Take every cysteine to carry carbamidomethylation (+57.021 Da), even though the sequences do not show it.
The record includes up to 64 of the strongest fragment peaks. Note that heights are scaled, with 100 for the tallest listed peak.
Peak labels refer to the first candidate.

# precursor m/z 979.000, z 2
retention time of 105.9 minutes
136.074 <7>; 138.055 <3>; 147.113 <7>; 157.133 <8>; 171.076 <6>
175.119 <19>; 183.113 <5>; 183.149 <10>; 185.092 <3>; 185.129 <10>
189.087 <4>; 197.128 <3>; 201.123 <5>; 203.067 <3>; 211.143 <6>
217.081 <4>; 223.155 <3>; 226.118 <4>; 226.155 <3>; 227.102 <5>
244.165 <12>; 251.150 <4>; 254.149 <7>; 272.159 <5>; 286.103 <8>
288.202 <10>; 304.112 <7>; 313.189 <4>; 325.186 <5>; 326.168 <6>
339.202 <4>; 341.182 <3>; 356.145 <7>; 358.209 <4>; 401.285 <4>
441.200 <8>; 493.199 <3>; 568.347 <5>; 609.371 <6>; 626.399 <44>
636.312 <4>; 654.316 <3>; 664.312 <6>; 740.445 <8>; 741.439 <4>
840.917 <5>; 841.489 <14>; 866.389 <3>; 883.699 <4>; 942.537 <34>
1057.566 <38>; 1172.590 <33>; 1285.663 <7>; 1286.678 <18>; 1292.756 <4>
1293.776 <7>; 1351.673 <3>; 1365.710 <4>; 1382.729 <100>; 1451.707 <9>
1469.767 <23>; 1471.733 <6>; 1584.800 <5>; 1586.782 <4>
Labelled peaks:
175.119: y1
288.202: y2
401.285: y3
626.399: y5
740.445: y6
841.489: y7
942.537: y8
1057.566: y9
1172.590: y10
1285.663: y11
1382.729: y12
1469.767: y13
1584.800: y14
185.129: b2
272.159: b3
609.371: y5-NH3
1365.710: y12-NH3
254.149: b3-H2O
654.316: b7-H2O
157.133: a2
244.165: a3
171.076: internal-ST-H2O
183.149: internal-PL-CO
185.092: internal-SP
189.087: internal-ST
203.067: internal-DS
211.143: internal-PL
217.081: internal-TD
226.118: internal-PQ
286.103: internal-STD-H2O
304.112: internal-STD
339.202: internal-PQL
441.200: internal-PLDD
Proposed sequence: LASTDSPLDDTTNPQLIR (prob. 99%)
PTMs: none; Molecular formula: C82H137N23O32; Theoretical neutral mass: 1955.9800 Da; Explained intensity: 75%; Backbone bonds with an ion: 15 of 17; Residues whose order the peaks leave open: L1-A2, P14-Q15

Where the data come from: The sample was prepared from Schistosoma mansoni. Recorded for this sample: material: male posterior third (back end); time: adult, 45 days after mouse infection; sex: male. Proteins were digested with trypsin.